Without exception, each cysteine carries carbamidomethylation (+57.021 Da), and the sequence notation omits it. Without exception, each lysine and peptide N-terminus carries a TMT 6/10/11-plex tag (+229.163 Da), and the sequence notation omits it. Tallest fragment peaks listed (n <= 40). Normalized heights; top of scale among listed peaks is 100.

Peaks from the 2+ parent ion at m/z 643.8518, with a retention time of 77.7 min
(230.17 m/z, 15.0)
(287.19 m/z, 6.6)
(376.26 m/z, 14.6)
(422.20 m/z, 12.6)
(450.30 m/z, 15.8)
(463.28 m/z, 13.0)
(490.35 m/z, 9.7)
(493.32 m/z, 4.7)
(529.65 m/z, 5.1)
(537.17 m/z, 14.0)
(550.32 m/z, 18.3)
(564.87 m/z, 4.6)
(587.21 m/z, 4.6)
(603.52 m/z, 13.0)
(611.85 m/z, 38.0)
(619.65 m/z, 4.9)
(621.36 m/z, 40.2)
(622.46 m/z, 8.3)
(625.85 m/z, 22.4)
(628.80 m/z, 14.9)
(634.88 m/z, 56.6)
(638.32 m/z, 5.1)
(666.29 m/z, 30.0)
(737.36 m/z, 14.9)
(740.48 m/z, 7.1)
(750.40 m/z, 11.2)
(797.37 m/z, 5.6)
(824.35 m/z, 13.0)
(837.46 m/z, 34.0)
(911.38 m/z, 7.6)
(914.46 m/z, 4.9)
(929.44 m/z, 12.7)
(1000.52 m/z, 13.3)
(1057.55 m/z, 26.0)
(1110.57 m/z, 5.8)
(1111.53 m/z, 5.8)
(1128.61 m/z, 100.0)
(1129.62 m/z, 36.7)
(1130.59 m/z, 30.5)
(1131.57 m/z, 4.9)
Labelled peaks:
b(1) 287.19
y(1) 376.26
a(2) 422.20
b(2) 450.30
y(2) 463.28
b(3) 537.17
y(3) 550.32
y(4) 621.36
y(4) 13C 622.46
precursor-H2O++ 634.88
a(4) 638.32
b(4) 666.29
b(5) 737.36
y(5) 750.40
b(6) 824.35
y(6) 837.46
b(7) 911.38
y(7) 1000.52
Call: GYSEASSK - confident, 99%
Mods: only the fixed ones; Molecular formula: C50[13C]8H93N11[15N]2O19; Monoisotopic mass: 1285.6920 Da; Precursor error: -2.3 ppm; Explained intensity: 47%; Backbone bonds with an ion: 7 of 7; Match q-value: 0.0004; Protein's organism: Rattus norvegicus; Neutral mass: 1285.689 Da; Peptide ends: one end was not made by the enzyme; Order taken from the database: none

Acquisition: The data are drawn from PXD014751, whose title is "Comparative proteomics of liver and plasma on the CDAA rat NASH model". The sample originates from Rattus norvegicus. Experimental condition: strain: Han Wistar (RjHan:WI); time: 12 weeks on diet; diet: CDAA and CSAA animals mixed in one TMT plex. Digestion was done with trypsin. Peptides were fragmented with CID and the spectra were recorded on Orbitrap Fusion Lumos. Fragments were measured at unit resolution, so match them within 0.5 m/z.